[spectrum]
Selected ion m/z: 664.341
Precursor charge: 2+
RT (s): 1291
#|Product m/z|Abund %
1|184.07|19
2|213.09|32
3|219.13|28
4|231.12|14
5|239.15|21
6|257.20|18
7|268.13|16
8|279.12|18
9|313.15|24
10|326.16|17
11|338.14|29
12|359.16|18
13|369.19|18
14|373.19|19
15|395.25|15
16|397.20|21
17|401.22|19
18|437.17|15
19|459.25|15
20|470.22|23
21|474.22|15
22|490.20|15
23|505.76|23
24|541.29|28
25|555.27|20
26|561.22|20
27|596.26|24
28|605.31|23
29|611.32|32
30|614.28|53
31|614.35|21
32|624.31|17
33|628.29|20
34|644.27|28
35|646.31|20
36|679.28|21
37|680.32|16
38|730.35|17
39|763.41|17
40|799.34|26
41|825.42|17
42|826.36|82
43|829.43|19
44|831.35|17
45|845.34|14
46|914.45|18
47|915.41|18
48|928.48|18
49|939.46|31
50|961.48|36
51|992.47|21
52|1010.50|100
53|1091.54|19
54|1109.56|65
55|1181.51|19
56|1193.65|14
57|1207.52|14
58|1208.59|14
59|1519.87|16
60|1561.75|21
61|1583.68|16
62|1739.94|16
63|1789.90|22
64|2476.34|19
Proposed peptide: PNTSVDPDLAVVT, secure, 99%
Modified residues: none
Share of listed intensity explained: 33%
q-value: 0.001
Species: Homo sapiens
Precursor neutral mass: 1326.667 Da
Order not shown by the fragments: P1-T3, P7-D8
Annotation:
| m/z | ion |
|---|---|
| 219.13 | y2+ |
| 313.15 | b3+ |
| 596.26 | b6-H2O+ |
| 614.28 | b6+ |
| 826.36 | b8+ |
| 829.43 | y8+ |
| 928.48 | y9+ |
| 939.46 | b9+ |
| 992.47 | b10-H2O+ |
| 1010.50 | b10+ |
| 1091.54 | b11-H2O+ |
| 1109.56 | b11+ |
| 1208.59 | b12+ |

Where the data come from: The sample analysed here came from Homo sapiens. Conditions of this sample: run type: fraction series; strain: IHW09060; material: HLA-homozygous B lymphoblastoid cells; medium: RPMI with 15% fetal bovine serum and sodium pyruvate; extract: HLA-DQ-bound peptides (SPVL3 antibody affinity eluate); fraction: RP-HPLC fraction 20. No protease digestion was performed before the peptides were measured. Source instrument: TripleTOF 5600.